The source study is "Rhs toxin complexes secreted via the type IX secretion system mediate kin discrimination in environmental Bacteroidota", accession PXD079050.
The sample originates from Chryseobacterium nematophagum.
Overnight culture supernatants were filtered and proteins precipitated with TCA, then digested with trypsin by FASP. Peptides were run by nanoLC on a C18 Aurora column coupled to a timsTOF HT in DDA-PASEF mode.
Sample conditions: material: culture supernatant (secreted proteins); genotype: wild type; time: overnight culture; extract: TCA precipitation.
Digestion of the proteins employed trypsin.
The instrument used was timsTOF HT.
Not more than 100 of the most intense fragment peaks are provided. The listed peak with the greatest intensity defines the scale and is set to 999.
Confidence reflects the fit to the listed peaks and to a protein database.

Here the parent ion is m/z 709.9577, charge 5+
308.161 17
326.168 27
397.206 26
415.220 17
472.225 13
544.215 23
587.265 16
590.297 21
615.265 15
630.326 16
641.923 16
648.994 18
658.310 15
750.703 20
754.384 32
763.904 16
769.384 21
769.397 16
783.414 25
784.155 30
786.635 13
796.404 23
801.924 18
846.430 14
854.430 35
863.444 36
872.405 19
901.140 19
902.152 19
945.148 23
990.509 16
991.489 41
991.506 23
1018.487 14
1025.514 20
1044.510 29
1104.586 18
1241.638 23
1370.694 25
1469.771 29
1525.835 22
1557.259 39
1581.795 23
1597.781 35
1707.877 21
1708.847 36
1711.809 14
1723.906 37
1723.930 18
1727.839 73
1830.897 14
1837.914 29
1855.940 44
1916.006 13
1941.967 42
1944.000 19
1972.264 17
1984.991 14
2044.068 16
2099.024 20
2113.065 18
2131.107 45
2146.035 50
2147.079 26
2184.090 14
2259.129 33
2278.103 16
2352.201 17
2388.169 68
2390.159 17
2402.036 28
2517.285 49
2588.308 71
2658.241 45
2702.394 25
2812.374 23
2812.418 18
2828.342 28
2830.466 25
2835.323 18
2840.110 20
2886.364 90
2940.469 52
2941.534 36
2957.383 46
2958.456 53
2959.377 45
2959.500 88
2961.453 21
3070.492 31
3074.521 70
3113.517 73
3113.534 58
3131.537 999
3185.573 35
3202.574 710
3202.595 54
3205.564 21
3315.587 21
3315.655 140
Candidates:
1) ETLAGDEELAKELGFSKEEVEHLHHNEVEVK (0.99)
PTMs: none
Calculated monoisotopic mass: 3544.7322 Da
Mass error: +5.6 ppm
Cleavages seen: 19 of 30
Stretches of unproven order: K11-L13, G14-S16, H25-K31
Peaks accounted for: 3131.54 -> y27; 3202.57 -> y28; 3315.66 -> y29; 2959.50 -> y25; 1727.84 -> y14; 3113.52 -> y27-18; 2588.31 -> y22; 3074.52 -> y26; 2517.29 -> y21; 1855.94 -> y15; 991.49 -> y8; 1557.26 -> y27-18^2; 863.44 -> y22^3; 1708.85 -> y30^2; 854.43 -> y7; 3185.57 -> y28-17; 1837.91 -> y15-18; 1469.77 -> y12; 1044.51 -> y27^3; 326.17 -> b3-18; 397.21 -> b4-18; 2147.08 -> y18; 2830.47 -> y24; 1370.69 -> y11; 1581.80 -> y13-17; 1241.64 -> y10; 2812.37 -> b25-17; 1025.51 -> y26^3; 901.14 -> y23^3; 1104.59 -> y9; 2812.42 -> y24-18; 415.22 -> b4; 587.27 -> b6